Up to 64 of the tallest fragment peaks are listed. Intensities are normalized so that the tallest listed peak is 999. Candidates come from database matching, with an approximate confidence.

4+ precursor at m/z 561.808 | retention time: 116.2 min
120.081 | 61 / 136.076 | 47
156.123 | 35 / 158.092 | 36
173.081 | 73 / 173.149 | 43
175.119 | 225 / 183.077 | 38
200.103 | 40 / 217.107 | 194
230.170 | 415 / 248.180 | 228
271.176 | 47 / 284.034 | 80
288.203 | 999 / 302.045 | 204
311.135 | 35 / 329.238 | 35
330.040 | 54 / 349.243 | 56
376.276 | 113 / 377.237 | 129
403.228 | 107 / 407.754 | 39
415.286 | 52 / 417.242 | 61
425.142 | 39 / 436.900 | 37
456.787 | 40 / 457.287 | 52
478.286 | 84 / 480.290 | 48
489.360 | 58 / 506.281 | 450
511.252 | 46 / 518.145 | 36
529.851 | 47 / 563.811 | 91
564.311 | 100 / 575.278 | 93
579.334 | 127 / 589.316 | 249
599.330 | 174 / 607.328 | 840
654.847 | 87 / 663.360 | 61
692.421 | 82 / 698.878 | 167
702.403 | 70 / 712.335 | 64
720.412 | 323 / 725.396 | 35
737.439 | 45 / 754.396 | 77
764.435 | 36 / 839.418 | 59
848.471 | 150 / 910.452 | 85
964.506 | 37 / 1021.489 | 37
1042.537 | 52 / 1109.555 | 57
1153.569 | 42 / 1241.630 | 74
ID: (+229.16)-FETLQAQAGK(+229.16)HGDDLR [99%]
PTMs: a TMT 6/10/11-plex tag on the N-terminus and a TMT 6/10/11-plex tag on K10
Calculated mass: 2243.2064 Da
Bonds covered: 13 of 15
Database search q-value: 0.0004
Source protein: Keratin, type II cytoskeletal 7 (KRT7, P08729)
Location: 287-302
Organism: Homo sapiens
Measured neutral mass: 2243.203 Da
Order not fixed by the main ion series: G9-K10, G12-D13
Ions assigned:
120.081 | 61 immonium F / 136.076 | 47 unassigned
156.123 | 35 unassigned / 158.092 | 36 y1-NH3
173.081 | 73 unassigned / 173.149 | 43 unassigned
175.119 | 225 y1 / 183.077 | 38 unassigned
200.103 | 40 internal-QA / 217.107 | 194 unassigned
230.170 | 415 whole tag / 248.180 | 228 unassigned
271.176 | 47 y2-NH3 / 284.034 | 80 unassigned
288.203 | 999 y2 / 302.045 | 204 unassigned
311.135 | 35 unassigned / 329.238 | 35 unassigned
330.040 | 54 unassigned / 349.243 | 56 a1
376.276 | 113 unassigned / 377.237 | 129 b1
403.228 | 107 y3 / 407.754 | 39 unassigned
415.286 | 52 internal-GK(+229.16) / 417.242 | 61 unassigned
425.142 | 39 internal-HGDD / 436.900 | 37 unassigned
456.787 | 40 unassigned / 457.287 | 52 unassigned
478.286 | 84 a2 / 480.290 | 48 unassigned
489.360 | 58 unassigned / 506.281 | 450 b2
511.252 | 46 unassigned / 518.145 | 36 unassigned
529.851 | 47 unassigned / 563.811 | 91 y8^2
564.311 | 100 y8^2 13C / 575.278 | 93 y5
579.334 | 127 a3 / 589.316 | 249 b3-H2O
599.330 | 174 y9^2 / 607.328 | 840 b3
654.847 | 87 y10-NH3^2 / 663.360 | 61 y10^2
692.421 | 82 a4 / 698.878 | 167 y11^2
702.403 | 70 b4-H2O / 712.335 | 64 y6
720.412 | 323 b4 / 725.396 | 35 unassigned
737.439 | 45 unassigned / 754.396 | 77 y12-NH3^2
764.435 | 36 unassigned / 839.418 | 59 unassigned
848.471 | 150 b5 / 910.452 | 85 unassigned
964.506 | 37 unassigned / 1021.489 | 37 unassigned
1042.537 | 52 unassigned / 1109.555 | 57 unassigned
1153.569 | 42 unassigned / 1241.630 | 74 unassigned

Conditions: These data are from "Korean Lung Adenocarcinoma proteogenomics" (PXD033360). Derived from Homo sapiens. Sample conditions: material: lung tissue; clinical group: never-smoker lung adenocarcinoma without EGFR or ALK alteration; extract: tryptic peptides, high-pH reversed-phase fraction, global proteome; fraction: 24. Proteins were proteolysed with trypsin. The mass spectrometer used was Q Exactive, with HCD as the fragmentation method.